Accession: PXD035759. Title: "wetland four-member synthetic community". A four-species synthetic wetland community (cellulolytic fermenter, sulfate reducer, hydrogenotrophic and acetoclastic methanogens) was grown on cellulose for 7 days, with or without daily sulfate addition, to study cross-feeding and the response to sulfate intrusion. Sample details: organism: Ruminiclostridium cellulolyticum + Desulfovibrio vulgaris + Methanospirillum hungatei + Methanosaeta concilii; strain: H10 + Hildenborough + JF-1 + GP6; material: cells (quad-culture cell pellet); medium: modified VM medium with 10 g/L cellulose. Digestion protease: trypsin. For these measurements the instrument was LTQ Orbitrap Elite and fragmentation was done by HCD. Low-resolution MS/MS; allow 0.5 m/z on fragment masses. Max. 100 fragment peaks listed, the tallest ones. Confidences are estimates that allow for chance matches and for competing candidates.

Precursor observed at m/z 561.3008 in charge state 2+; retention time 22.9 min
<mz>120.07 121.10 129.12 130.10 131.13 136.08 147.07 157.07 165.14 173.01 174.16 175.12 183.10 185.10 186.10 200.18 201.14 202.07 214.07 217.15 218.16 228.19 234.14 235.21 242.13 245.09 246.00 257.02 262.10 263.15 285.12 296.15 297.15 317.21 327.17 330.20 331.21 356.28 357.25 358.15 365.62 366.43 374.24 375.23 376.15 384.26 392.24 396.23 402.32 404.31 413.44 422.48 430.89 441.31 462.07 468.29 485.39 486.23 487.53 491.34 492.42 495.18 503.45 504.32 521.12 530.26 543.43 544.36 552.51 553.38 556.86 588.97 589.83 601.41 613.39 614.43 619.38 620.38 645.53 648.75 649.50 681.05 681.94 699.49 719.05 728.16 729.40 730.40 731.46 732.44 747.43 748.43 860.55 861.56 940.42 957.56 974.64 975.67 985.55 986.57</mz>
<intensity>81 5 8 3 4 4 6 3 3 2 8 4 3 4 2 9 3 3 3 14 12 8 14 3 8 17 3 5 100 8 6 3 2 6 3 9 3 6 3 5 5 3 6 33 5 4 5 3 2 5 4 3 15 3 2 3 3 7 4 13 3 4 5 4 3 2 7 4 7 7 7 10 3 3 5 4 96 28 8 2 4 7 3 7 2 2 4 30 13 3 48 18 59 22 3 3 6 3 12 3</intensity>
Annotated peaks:
y1-H2O	129.12
y1	147.07
y2-H2O	200.18
y2	218.16
a2	234.14
b2-NH3	245.09
b2	262.10
y3	317.21
b3-NH3	358.15
b3	375.23
b3 isotope	376.15
y4	404.31
y9 2+	430.89
b4-NH3	486.23
y5	491.34
y5 isotope	492.42
y7-H2O	601.41
b6-H2O	613.39
y7	619.38
y7 isotope	620.38
y8-H2O	729.40
y8-NH3	730.40
y8-NH3 isotope	731.46
y8	747.43
y8 isotope	748.43
y9	860.55
y9 isotope	861.56
y10	974.64
y10 isotope	975.67
Interpretation: FNLQGASSVAK - high
Modified residues: none
Molecular formula: C49H80N14O16
Calculated mass: 1120.5877 Da
Error: -0.6 ppm
Share of listed intensity explained: 60%
Bonds covered: 9 of 10
Neutral mass: 1120.587 Da
Residues the ladder does not order: G5-A6